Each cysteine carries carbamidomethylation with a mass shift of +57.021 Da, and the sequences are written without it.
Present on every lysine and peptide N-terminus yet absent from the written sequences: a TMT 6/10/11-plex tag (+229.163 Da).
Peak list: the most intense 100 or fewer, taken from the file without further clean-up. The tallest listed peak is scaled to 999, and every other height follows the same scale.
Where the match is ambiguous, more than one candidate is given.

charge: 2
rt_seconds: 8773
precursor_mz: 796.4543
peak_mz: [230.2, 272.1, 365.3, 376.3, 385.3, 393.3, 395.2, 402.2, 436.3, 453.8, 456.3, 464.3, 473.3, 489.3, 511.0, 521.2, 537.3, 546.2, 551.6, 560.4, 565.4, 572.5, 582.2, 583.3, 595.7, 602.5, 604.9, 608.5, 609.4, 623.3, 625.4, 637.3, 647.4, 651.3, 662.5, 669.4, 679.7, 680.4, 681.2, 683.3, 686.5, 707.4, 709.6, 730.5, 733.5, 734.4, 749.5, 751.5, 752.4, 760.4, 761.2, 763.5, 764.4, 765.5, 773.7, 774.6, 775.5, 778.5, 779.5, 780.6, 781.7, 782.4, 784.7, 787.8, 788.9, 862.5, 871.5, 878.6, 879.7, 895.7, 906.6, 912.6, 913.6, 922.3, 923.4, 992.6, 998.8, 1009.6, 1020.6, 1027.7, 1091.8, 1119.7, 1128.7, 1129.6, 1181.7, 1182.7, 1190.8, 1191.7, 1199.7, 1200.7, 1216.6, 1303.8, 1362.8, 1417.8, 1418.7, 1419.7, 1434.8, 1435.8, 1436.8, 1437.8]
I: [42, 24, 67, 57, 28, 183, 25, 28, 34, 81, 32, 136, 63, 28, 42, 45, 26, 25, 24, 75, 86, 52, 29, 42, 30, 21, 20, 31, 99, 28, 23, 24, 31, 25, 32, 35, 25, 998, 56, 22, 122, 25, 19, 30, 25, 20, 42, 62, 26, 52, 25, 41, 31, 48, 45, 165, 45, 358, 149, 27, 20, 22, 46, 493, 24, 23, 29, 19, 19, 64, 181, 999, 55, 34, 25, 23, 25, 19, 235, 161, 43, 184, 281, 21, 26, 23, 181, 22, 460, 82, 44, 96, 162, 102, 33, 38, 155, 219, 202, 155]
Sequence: YATDLLNVALNR (0.99)
Formula: C68[13C]4H119N18[15N]O21
Calculated monoisotopic mass: 1590.8932 Da
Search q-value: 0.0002
Source protein: 3-keto-steroid reductase/17-beta-hydroxysteroid dehydrogenase 7 (Hsd17b7, O88736)
Residues: 198-209
Precursor neutral mass: 1590.894 Da
Ions assigned: y4 at 473.3, y5 at 572.5, y6 at 686.5, y8 at 912.6, y9 at 1027.7, y10 at 1128.7, y11 at 1199.7, b1 at 393.3, b2 at 464.3, b3 at 565.4, b4 at 680.4, b6 at 906.6, b7 at 1020.6, b8 at 1119.7, b9 at 1190.8, b10 at 1303.8, b11 at 1417.8, y3-NH3 at 385.3, y4-NH3 at 456.3, y6-NH3 at 669.4, y8-NH3 at 895.7, y9-H2O at 1009.6, y11-H2O at 1181.7, b4-H2O at 662.5, a1 at 365.3, a2 at 436.3, a5 at 765.5, a6 at 878.6, a7 at 992.6, prec-H2O^2 at 787.8, y8+i at 913.6, y10+i at 1129.6, b9+i at 1191.7, y11+i at 1200.7, b11+i at 1418.7

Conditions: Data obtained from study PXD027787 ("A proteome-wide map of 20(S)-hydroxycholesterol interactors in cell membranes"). The specimen is from Mus musculus. Conditions of this sample: strain: NIH3T3; material: cell lysate; extract: biotinylated 20(S)-hydroxycholesterol probe pulldown; method: TMT6plex labelling, real-time search. Cleavage enzyme: trypsin. MS/MS fragmentation: CID. MS2 resolution: low (0.5 m/z tolerance).